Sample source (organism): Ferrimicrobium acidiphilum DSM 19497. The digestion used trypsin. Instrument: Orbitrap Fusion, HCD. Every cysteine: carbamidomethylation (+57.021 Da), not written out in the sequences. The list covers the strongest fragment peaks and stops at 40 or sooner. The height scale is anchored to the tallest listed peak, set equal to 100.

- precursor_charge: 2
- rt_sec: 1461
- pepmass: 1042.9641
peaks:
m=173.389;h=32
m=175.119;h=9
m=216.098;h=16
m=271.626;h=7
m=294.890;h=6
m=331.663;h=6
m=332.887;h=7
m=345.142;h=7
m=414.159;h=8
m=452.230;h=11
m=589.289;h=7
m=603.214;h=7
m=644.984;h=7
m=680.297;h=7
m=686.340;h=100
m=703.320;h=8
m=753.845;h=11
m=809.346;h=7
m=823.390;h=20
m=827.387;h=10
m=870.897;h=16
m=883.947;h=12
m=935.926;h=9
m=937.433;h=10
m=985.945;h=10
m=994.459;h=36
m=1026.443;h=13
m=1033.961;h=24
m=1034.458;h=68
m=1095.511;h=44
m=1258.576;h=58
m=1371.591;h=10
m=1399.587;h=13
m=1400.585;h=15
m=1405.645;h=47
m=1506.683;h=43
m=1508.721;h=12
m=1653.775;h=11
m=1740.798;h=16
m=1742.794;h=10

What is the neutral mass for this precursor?
Neutral mass: 2083.914 Da; formula: (m/z − 1.00728) × 2.

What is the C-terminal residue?
R, that is, arginine.

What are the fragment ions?
175.119 -> y(1) | 452.230 -> y(3) | 589.289 -> y(4) | 686.340 -> y(5) | 823.390 -> y(6) | 937.433 -> y(7) | 994.459 -> y(8) | 1095.511 -> y(9) | 1258.576 -> y(10) | 1405.645 -> y(11) | 703.320 -> y(11)²⁺ | 1506.683 -> y(12) | 753.845 -> y(12)²⁺ | 1653.775 -> y(13) | 827.387 -> y(13)²⁺ | 1740.798 -> y(14) | 870.897 -> y(14)²⁺ | 985.945 -> y(16)²⁺ | 216.098 -> b(2) | 345.142 -> b(3) | 680.297 -> b(6) | 1399.587 -> b(12) | 414.159 -> b(4)-H2O | 809.346 -> b(7)-H2O | 1033.961 -> precursor-H2O²⁺ | 1034.458 -> precursor-NH3²⁺ | 1400.585 -> b(12) M+1

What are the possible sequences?
NTESFTFYTGNHPHNYR
Certainty: 99%

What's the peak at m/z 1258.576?
m/z 1258.576 is labelled y(10), which refers to the last 10 residues (YTGNHPHNYR), charge 1+.